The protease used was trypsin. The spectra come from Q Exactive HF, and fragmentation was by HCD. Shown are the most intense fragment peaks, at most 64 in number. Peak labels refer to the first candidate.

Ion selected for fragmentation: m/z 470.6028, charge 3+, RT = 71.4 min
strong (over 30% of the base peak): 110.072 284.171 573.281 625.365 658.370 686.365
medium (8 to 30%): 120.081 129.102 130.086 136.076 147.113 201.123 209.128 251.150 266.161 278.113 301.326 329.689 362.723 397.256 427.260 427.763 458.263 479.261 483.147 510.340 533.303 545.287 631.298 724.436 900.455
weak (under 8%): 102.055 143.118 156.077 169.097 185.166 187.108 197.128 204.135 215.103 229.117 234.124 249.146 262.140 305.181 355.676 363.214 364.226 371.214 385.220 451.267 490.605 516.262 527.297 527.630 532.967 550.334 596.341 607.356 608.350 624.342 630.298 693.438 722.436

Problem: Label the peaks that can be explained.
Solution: y1 = 147.113 | y2 = 284.171 | y3 = 397.256 | y4 = 510.340 | y5 = 625.365 | y6 = 724.436 | y6^2 = 362.723 | b3 = 385.220 | b4 = 516.262 | b5 = 573.281 | b6 = 686.365 | b8 = 900.455 | y1-18 = 129.102 | y1-17 = 130.086 | y2-18 = 266.161 | y5-18 = 607.356 | a5 = 545.287 | a6 = 658.370 | internal VD-28 = 187.108 | internal DI-28 = 201.123 | internal VD = 215.103 | internal DI = 229.117 | internal LH = 251.150 | internal DILH = 479.261 | imm(H) = 110.072

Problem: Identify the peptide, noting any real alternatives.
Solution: LRDMGIVDILHK 99%

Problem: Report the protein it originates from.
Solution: Armadillo repeat-containing protein 8 (Armc8, Q9DBR3), residues 640 to 651.

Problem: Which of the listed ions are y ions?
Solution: y1, y2, y3, y4, y5 and y6.